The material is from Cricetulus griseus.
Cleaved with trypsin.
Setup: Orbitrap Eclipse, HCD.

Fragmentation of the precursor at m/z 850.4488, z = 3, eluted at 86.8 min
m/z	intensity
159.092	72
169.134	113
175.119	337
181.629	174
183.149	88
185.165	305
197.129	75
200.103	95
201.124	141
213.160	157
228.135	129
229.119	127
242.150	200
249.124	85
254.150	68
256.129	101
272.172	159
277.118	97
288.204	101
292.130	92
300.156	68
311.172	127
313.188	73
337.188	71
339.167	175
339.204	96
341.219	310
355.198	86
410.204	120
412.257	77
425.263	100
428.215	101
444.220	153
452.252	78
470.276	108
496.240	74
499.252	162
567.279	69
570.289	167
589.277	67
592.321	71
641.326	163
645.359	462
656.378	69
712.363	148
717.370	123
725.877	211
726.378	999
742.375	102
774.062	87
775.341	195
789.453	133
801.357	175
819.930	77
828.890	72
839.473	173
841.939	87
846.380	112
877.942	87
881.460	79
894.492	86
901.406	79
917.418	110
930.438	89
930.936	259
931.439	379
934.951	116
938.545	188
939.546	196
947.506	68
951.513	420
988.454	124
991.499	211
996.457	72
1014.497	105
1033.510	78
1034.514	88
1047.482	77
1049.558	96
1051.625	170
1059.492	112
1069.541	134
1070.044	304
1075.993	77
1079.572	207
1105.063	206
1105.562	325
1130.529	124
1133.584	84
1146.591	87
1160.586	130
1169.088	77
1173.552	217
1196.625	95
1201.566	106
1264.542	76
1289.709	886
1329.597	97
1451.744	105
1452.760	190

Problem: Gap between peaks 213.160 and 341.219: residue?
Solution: The observed gap, 128.059, agrees with the residue mass of glutamine (Q), 128.059.

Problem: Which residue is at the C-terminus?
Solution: R, that is, arginine.

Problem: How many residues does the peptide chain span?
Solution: It has 23 residues.

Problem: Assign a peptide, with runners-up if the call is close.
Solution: VLQAGVLDDWYPLQGGQGQVHLR
Assignment confidence: 99%

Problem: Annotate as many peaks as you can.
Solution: {"imm W": 159.092, "y1": 175.119, "a2": 185.165, "b2": 213.160, "internal-AGV": 228.135, "y2": 288.204, "internal-LQA": 313.188, "internal-PLQ": 339.204, "b3": 341.219, "b4": 412.257, "y3": 425.263, "b5-17": 452.252, "y12^2": 645.359, "y14^2": 819.930, "y8": 894.492, "y16^2": 934.951, "y9": 951.513, "y17^2": 991.499, "y19^2": 1069.541, "y19^2 M+1": 1070.044, "y10": 1079.572, "y20^2": 1105.063, "y20^2 M+1": 1105.562, "y21-17^2": 1160.586, "y21^2": 1169.088, "y12": 1289.709, "y13": 1452.760}

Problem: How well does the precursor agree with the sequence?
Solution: From the calculated m/z, 850.4468, an error of +2.3 ppm follows.